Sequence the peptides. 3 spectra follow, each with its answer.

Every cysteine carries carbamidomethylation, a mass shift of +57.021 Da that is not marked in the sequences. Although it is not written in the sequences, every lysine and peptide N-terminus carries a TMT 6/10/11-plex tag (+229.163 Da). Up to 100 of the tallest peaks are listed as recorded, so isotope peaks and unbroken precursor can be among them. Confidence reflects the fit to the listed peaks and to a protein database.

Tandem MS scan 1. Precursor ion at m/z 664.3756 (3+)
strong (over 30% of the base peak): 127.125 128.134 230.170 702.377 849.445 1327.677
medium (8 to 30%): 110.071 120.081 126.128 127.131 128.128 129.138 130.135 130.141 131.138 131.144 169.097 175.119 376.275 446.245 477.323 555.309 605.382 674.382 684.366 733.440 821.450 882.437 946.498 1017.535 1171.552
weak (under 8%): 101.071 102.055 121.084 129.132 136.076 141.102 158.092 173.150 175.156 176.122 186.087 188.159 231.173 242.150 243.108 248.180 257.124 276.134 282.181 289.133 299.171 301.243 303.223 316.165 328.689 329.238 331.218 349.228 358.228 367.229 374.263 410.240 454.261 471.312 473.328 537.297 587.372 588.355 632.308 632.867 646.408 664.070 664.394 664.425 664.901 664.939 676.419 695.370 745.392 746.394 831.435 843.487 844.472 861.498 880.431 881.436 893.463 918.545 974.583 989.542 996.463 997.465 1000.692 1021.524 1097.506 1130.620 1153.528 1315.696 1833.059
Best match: HSTFFPALQGAQTK [very strong]
Peak assignments:
immonium Q: 101.071
immonium H: 110.071
immonium F: 120.081
immonium F M+1: 121.084
reporter ion: 126.128
reporter ion: 127.125
reporter ion: 127.131
reporter ion: 128.128
reporter ion: 128.134
reporter ion: 129.132
reporter ion: 129.138
reporter ion: 130.135
reporter ion: 130.141
reporter ion: 131.138
reporter ion: 131.144
int(PA-CO): 141.102
int(QG-CO): 158.092
int(PA): 169.097
int(QG): 186.087
intact tag: 230.170
intact tag M+1: 231.173
int(LQ): 242.150
int(QGA): 257.124
int(PAL): 282.181
int(LQG): 299.171
int(FPA): 316.165
b1: 367.229
y1: 376.275
int(PALQ): 410.240
b2: 454.261
y2: 477.323
b3-H2O: 537.297
b3: 555.309
y3-H2O: 587.372
y3-NH3: 588.355
y3: 605.382
a4: 674.382
y4: 676.419
b4-H2O: 684.366
b4: 702.377
y5: 733.440
a5: 821.450
b5-H2O: 831.435
y6-H2O: 843.487
y6-NH3: 844.472
b5: 849.445
y6: 861.498
b6: 946.498
y7: 974.583
a7: 989.542
b7: 1017.535
b8: 1130.620
b10: 1315.696

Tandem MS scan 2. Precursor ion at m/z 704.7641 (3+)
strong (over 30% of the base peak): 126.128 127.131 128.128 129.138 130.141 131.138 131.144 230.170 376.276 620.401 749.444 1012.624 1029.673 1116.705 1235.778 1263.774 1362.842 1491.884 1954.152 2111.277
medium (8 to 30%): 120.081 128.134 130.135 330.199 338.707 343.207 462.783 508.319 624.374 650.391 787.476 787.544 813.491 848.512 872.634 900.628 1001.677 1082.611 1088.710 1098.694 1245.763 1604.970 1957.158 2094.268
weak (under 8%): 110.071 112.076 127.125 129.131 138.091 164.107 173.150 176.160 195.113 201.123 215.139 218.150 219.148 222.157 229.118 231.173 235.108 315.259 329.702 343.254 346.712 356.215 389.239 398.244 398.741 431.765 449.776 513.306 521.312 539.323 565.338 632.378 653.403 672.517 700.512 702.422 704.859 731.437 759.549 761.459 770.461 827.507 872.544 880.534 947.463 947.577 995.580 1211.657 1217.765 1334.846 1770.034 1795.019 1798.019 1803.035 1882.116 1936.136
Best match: LKSLESFVELMK selected as M+1 [very strong]
Peak assignments:
immonium F: 120.081
reporter ion: 126.128
reporter ion: 127.125
reporter ion: 127.131
reporter ion: 128.128
reporter ion: 128.134
reporter ion: 129.131
reporter ion: 129.138
reporter ion: 130.135
reporter ion: 130.141
reporter ion: 131.138
reporter ion: 131.144
int(SL): 201.123
int(VE): 229.118
intact tag: 230.170
intact tag M+1: 231.173
int(SF): 235.108
a1: 315.259
b1: 343.254
y1: 376.276
y3: 620.401
a2: 672.517
b2: 700.512
y4-H2O: 731.437
y4: 749.444
a3: 759.549
b3: 787.544
y5: 848.512
a4: 872.634
b4: 900.628
y6: 995.580
a5: 1001.677
b5: 1029.673
y7: 1082.611
a6: 1088.710
b6-H2O: 1098.694
b6: 1116.705
y8: 1211.657
a7: 1235.778
b7-H2O: 1245.763
b7: 1263.774
a8: 1334.846
b8: 1362.842
b9: 1491.884
b10: 1604.970
precursor: 2111.277

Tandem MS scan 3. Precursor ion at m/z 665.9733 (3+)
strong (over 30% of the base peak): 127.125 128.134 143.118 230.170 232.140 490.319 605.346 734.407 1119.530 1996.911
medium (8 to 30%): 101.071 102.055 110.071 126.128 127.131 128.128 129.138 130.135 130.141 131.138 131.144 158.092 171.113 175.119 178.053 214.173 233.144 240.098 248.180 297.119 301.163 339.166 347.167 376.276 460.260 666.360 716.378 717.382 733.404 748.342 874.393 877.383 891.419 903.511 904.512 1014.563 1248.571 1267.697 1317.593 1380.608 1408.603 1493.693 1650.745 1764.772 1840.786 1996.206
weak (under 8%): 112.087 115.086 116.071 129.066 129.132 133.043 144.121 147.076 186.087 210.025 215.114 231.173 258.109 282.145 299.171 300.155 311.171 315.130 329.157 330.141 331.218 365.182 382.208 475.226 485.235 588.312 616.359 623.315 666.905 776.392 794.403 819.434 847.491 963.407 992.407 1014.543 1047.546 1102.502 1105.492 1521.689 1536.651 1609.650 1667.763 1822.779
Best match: TECRDIDECLQN[Deamidated]GR [very strong]
Peak assignments:
immonium Q: 101.071
immonium E: 102.055
immonium R-NH3: 112.087
reporter ion: 126.128
reporter ion: 127.125
reporter ion: 127.131
reporter ion: 128.128
reporter ion: 128.134
reporter ion: 129.132
reporter ion: 129.138
reporter ion: 130.135
reporter ion: 130.141
reporter ion: 131.138
reporter ion: 131.144
immonium C(cam): 133.043
y1-NH3: 158.092
y1: 175.119
y2-NH3: 215.114
intact tag: 230.170
intact tag M+1: 231.173
y2: 232.140
y2 M+1: 233.144
y3-H2O: 329.157
y3-NH3: 330.141
b1: 331.218
y3: 347.167
b2: 460.260
y4: 475.226
y5: 588.312
y6: 748.342
b4: 776.392
b5-NH3: 874.393
y7: 877.383
b5: 891.419
y8: 992.407
b7-NH3: 1102.502
y9: 1105.492
b7: 1119.530
b8: 1248.571
a9: 1380.608
b9: 1408.603
a10: 1493.693
b10: 1521.689
y12: 1536.651
b12: 1764.772

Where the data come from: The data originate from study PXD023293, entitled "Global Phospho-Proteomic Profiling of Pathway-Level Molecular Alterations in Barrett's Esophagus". In terms of species, the sample is from Homo sapiens. Proteins were proteolysed with trypsin. Which instrument? Q Exactive HF-X. Fragments with a clear isotope pattern were recalculated as singly charged ions.